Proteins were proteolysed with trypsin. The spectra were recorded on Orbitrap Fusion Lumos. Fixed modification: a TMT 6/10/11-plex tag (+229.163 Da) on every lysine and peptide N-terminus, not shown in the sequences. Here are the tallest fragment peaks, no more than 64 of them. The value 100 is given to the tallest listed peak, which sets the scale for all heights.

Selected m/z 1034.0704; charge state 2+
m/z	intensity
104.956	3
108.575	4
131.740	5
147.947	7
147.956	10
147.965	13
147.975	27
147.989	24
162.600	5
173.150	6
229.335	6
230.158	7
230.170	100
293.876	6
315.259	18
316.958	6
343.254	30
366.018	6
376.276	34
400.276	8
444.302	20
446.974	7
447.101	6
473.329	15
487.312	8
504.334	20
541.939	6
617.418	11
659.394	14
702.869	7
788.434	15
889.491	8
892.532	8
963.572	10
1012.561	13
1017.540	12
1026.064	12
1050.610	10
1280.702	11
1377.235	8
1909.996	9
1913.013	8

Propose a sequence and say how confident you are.
LTTNETQSASSTLQK, very strong

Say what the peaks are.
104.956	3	?
108.575	4	?
131.740	5	?
147.947	7	?
147.956	10	?
147.965	13	?
147.975	27	?
147.989	24	?
162.600	5	?
173.150	6	?
229.335	6	?
230.158	7	?
230.170	100	cleaved tag
293.876	6	?
315.259	18	a1+
316.958	6	?
343.254	30	b1+
366.018	6	?
376.276	34	y1+
400.276	8	?
444.302	20	b2+
446.974	7	?
447.101	6	?
473.329	15	?
487.312	8	y2-NH3+
504.334	20	y2+
541.939	6	?
617.418	11	y3+
659.394	14	b4+
702.869	7	?
788.434	15	b5+
889.491	8	b6+
892.532	8	y6+
963.572	10	y7+
1012.561	13	?
1017.540	12	b7+
1026.064	12	?
1050.610	10	y8+
1280.702	11	?
1377.235	8	?
1909.996	9	?
1913.013	8	?

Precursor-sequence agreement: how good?
Error in ppm: +0.1 (calculated m/z 1034.0703).

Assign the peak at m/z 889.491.
The ion b6+ accounts for m/z 889.491: the first 6 residues (LTTNET), charge 1+.

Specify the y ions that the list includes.
y1, y2, y3, y6, y7 and y8.